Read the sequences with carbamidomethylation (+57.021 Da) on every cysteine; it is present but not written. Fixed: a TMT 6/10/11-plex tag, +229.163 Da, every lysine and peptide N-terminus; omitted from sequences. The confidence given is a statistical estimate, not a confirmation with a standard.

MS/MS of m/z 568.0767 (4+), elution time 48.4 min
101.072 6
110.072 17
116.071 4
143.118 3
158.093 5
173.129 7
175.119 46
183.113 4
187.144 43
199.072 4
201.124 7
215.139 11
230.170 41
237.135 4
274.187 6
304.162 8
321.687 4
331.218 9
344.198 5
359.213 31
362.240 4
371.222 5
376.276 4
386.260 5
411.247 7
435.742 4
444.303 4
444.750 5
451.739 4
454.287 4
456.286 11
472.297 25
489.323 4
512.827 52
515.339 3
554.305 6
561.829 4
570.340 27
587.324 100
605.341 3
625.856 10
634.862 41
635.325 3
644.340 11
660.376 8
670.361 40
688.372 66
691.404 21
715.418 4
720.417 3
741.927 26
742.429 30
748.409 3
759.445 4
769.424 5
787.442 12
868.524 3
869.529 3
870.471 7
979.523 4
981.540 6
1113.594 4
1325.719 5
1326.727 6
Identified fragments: {"175.119": "y1", "274.187": "y2", "411.247": "y3", "554.305": "y4", "456.286": "y5^2", "512.827": "y6^2", "570.340": "y7^2", "634.862": "y8^2", "691.404": "y9^2", "741.927": "y10^2", "359.213": "b1", "472.297": "b2", "587.324": "b3", "688.372": "b4", "787.442": "b5", "158.093": "y1-17", "561.829": "y7-17^2", "625.856": "y8-18^2", "454.287": "b2-18", "670.361": "b4-18", "769.424": "b5-18", "870.471": "b6-18", "331.218": "a1", "444.303": "a2", "660.376": "a4", "759.445": "a5", "173.129": "int(TV-28)", "183.113": "int(TV-18)", "187.144": "int(TL-28)", "201.124": "int(TV)", "215.139": "int(TL)", "237.135": "int(HV)", "715.418": "int(EDIK)", "110.072": "imm H", "230.170": "whole tag", "742.429": "y10^2 iso1"}
Assignment: ELDTVTLEDIKE(+14.02)HVR
Conf.: 90%
Other possibilities: n/a
Mods: methylation on E12
Chemical formula: C94[13C]8H171N23[15N]2O32
Calculated monoisotopic mass: 2268.2731 Da
Share of listed intensity explained: 86%
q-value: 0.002
Species: Mus musculus
Order not fixed by the main ion series: none

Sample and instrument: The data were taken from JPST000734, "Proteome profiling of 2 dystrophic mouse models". The sample was obtained from Mus musculus. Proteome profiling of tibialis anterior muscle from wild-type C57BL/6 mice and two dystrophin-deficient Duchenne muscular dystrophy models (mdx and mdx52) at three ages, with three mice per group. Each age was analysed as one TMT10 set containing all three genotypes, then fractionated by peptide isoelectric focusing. The sample: strain: C57BL/6 background; material: tibialis anterior muscle; health: mixed: healthy and Duchenne muscular dystrophy models; time: 16 weeks of age; multiplexed genotypes: wild type, mdx, mdx52 (3 mice each); fraction: IEF fraction 66. For digestion, trypsin was used. Instrument: Q Exactive; fragmentation: HCD.